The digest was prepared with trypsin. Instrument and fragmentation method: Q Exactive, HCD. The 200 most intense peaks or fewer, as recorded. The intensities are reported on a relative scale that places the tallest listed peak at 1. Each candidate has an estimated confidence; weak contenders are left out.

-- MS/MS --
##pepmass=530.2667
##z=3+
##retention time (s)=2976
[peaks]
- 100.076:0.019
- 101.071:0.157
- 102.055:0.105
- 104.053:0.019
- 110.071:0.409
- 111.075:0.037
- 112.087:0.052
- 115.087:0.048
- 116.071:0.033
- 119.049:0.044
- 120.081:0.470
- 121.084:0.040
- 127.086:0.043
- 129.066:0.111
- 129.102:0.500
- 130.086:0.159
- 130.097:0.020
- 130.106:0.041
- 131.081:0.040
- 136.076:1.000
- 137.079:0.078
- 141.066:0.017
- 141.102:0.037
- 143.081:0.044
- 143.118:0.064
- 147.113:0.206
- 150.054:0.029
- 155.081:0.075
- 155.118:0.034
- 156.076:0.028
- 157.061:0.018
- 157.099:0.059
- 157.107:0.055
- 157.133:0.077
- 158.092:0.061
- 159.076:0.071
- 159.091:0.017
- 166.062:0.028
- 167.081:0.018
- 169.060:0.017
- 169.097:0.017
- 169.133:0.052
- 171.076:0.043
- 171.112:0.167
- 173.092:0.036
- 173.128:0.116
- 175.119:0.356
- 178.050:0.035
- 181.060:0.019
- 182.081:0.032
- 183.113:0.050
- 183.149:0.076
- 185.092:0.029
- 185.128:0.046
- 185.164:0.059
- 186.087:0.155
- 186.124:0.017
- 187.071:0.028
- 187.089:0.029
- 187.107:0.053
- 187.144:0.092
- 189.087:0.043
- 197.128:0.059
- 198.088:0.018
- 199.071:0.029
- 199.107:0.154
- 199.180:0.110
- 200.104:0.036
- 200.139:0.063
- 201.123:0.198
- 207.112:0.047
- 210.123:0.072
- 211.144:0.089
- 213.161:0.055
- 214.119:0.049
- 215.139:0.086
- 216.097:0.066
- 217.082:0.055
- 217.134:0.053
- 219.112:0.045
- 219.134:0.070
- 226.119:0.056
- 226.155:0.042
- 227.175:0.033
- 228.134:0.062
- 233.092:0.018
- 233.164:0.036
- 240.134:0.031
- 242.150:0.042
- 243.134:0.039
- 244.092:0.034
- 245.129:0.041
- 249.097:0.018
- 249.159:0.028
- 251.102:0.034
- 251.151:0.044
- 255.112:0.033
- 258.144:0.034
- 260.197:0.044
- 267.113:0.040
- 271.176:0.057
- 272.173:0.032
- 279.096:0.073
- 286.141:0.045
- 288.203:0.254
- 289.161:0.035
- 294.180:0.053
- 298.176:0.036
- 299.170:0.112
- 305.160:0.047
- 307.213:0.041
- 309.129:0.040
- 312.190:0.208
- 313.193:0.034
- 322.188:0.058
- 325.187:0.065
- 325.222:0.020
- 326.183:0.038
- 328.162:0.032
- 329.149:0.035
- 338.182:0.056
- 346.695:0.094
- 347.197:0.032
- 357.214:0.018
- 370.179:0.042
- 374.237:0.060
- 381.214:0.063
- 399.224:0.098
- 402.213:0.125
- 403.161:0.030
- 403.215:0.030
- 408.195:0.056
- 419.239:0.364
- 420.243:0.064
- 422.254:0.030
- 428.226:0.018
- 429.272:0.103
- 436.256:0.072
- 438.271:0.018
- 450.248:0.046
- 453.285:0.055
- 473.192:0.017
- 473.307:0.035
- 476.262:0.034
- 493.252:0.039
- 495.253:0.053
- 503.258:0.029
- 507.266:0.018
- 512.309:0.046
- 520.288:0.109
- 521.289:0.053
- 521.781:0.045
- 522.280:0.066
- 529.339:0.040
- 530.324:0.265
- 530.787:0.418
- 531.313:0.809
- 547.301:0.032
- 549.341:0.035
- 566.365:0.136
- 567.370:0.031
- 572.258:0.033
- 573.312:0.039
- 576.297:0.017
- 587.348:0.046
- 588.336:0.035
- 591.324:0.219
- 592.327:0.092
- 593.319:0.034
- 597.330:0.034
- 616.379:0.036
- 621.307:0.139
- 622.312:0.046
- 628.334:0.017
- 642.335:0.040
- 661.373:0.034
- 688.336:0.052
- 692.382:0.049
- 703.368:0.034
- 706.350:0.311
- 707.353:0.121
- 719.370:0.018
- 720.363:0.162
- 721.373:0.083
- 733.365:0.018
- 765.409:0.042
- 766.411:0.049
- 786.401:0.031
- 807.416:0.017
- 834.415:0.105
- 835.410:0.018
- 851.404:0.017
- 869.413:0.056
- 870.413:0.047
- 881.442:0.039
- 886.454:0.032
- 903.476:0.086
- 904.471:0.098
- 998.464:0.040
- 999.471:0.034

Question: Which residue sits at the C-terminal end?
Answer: R, that is, arginine.

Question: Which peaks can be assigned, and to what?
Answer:
ion	m/z
y1	175.119
y2	322.188
y3	419.239
y3^2	210.123
y4	520.288
y5	591.324
y6	706.350
y7	869.413
b2	129.066
b3	200.104
b5	450.248
b6	507.266
b7	621.307
b10	998.464
y1-18	157.107
y1-17	158.092
y2-17	305.160
y3-17	402.213
y4-17	503.258
y5-18	573.312
y6-18	688.336
y7-18	851.404
b6-18^2	245.129
a2	101.071
a5	422.254
internal-HGN	309.129
internal-HGNV	408.195
imm. H	110.071
imm. R-17	112.087
imm. F	120.081
imm. Y	136.076
imm. H iso1	111.075
imm. F iso1	121.084
imm. Y iso1	137.079
y3-17 iso1	403.215
y3 iso1	420.243
y4 iso1	521.289
y5 iso1	592.327
b7 iso1	622.312
y6 iso1	707.353
y7 iso1	870.413
b10 iso1	999.471

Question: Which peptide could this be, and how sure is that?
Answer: GAAIHGNVYDATPFR
Posterior probability: 99%
Runners-up: none found

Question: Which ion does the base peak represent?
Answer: Identity of m/z 136.076: imm. Y - the immonium ion of tyrosine.

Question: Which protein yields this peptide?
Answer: DNA-directed RNA polymerase I subunit RPA2 (Polr1B, P20028), residues 928 to 942.

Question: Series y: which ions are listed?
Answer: y1, y2, y3, y4, y5, y6 and y7.

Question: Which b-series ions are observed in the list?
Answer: b2, b3, b5, b6, b7 and b10.